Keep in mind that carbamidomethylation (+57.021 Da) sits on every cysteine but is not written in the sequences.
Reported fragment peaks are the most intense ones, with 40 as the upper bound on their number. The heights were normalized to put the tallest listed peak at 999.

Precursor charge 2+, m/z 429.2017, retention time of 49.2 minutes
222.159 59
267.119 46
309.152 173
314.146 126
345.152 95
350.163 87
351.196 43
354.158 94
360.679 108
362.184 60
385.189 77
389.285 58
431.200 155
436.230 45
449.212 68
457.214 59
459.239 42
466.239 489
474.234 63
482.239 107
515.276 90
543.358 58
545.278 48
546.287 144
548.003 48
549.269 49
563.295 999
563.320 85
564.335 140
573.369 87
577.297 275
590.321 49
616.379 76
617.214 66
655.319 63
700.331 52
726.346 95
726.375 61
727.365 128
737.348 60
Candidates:
1. MYPSFGR (very likely)
Formula: C39H56N10O10S
Monoisotopic mass: 856.3902 Da
Error: -1.5 ppm
Bonds covered: 3 of 6
Species: Schizosaccharomyces pombe
Annotation: a2 at 267.119; y3-NH3 at 362.184; y4-NH3 at 449.212; y4 at 466.239; y5-H2O at 545.278; y5 at 563.295; y6 at 726.346

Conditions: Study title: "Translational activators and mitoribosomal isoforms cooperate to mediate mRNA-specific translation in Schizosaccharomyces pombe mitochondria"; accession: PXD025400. This sample is of Schizosaccharomyces pombe 927 origin. Recorded for this sample: material: mitochondria; extract: anti-cMyc immunoprecipitate. The proteins had been digested by trypsin. For these measurements the instrument was timsTOF Pro.